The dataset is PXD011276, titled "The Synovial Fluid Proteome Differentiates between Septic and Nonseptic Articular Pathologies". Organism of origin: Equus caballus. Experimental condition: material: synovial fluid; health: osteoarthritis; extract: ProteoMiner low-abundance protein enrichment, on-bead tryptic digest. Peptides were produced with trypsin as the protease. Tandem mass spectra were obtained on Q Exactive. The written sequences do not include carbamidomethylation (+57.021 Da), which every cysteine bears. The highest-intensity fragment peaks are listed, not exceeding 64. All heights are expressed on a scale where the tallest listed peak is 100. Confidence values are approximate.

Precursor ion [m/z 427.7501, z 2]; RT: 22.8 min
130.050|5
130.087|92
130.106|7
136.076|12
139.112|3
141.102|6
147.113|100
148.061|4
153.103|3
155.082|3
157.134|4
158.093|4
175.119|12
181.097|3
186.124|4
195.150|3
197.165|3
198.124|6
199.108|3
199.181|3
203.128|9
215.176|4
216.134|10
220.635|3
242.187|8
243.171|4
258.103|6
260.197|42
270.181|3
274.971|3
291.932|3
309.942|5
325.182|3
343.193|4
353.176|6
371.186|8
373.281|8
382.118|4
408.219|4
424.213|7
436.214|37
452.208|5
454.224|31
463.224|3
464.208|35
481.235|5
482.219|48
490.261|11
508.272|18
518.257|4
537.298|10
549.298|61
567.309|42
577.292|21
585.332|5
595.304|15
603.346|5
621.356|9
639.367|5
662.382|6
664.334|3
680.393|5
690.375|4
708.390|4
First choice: SKIEILK, carrying an aluminium ion in place of three protons (+23.958 Da) at an undetermined site
Assignment confidence: 90%
Neutral mass: 853.486 Da
Annotated peaks:
ion	m/z
y1-NH3	130.087
y1	147.113
b2-H2O	198.124
b2-NH3	199.108
b2	216.134
y2-H2O	242.187
y2-NH3	243.171
y2	260.197
y3	373.281
a4	454.224
b4-H2O	464.208
b4	482.219
y4-H2O	508.272
a5	567.309
b5-H2O	577.292
b5	595.304
y5-H2O	621.356
y5	639.367
a6	680.393
b6-H2O	690.375
b6	708.390